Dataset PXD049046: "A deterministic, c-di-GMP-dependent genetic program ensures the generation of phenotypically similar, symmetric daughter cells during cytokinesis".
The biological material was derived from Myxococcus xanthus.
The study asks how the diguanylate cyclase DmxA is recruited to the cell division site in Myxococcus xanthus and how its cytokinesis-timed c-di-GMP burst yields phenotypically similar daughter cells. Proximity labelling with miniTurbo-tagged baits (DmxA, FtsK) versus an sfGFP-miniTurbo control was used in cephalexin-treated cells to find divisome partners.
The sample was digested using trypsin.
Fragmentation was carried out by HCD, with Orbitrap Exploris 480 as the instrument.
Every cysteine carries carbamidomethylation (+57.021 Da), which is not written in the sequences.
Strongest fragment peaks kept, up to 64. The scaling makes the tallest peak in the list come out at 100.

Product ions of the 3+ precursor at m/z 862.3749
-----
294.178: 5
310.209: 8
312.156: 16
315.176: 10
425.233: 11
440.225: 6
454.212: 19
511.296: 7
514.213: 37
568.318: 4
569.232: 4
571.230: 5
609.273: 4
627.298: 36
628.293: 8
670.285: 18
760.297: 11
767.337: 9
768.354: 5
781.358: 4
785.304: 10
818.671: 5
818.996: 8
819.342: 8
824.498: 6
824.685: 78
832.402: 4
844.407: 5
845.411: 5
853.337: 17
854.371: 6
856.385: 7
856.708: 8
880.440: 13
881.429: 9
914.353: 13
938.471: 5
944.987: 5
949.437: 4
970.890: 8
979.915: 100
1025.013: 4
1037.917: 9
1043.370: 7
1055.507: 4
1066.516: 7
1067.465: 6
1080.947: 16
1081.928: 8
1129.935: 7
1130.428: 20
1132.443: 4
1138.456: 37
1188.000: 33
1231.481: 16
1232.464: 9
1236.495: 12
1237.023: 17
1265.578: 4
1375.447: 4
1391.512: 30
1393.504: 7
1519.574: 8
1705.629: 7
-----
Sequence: LPVDSDPGVWKCTSEEDTDCFK [near certain]
Chemical formula: C110H165N27O41S2; Monoisotopic mass: 2584.1098 Da; Precursor error: -2.7 ppm; Explained intensity: 72%; Precursor neutral mass: 2584.103 Da
Marked peaks: 294.178 y2+, 310.209 b3+, 312.156 int. PVD, 425.233 b4+, 440.225 int. PGVW, 454.212 y3+, 514.213 int. PVDSD, 568.318 int. PGVWK, 569.232 y4+, 627.298 b6+, 670.285 y5+, 760.297 y12++, 781.358 b8+, 785.304 y6+, 824.685 y21+++, 853.337 y13++, 856.385 precursor-H2O+++, 856.708 precursor-NH3+++, 880.440 b9+, 914.353 y7+, 979.915 y16++, 1066.516 b10+, 1080.947 y18++, 1129.935 y19-NH3++, 1130.428 y9+, 1138.456 y19++, 1188.000 y20++, 1231.481 y10+, 1391.512 y11+, 1519.574 y12+